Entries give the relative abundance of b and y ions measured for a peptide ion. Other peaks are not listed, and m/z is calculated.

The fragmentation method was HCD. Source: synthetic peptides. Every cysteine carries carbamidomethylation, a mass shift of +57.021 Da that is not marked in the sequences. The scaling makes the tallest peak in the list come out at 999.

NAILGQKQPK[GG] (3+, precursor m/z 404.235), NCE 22
<peaks>
179.608=30 y2 2+
186.087=529 b2
261.156=130 y1
299.171=569 b3
358.208=999 y2
371.714=150 y5 2+
400.225=310 y6 2+
412.255=80 b4
456.767=759 y7 2+
486.267=40 y3
513.309=340 y8 2+
548.827=340 y9 2+
597.336=50 b6
614.362=200 y4
725.430=60 b7
742.421=100 y5
799.442=410 y6
912.526=60 y7
</peaks>

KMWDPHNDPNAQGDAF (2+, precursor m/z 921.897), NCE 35
<peaks>
166.086=270 y1
237.123=210 y2
260.143=180 b2
352.150=10 y3
409.172=10 y4
512.719=150 b8 2+
537.230=110 y5
561.249=999 b4
608.267=40 y6
618.267=210 b10 2+
653.785=180 b11 2+
699.289=10 y13 2+
717.815=70 b12 2+
746.325=200 b13 2+
795.361=160 b6
803.839=70 b14 2+
819.363=180 y8
839.357=20 b15 2+
909.404=80 b7
1024.431=290 b8
1048.433=30 y10
1185.492=20 y11
1235.526=40 b10
1282.545=100 y12
1306.563=60 b11
</peaks>

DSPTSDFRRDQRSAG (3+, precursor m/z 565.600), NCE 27
<peaks>
203.066=250 b2
401.167=167 b4
518.268=500 y5
531.752=250 b9 2+
546.786=999 y9 2+
589.265=750 b10 2+
647.816=167 y11 2+
698.340=167 y12 2+
746.866=750 y13 2+
</peaks>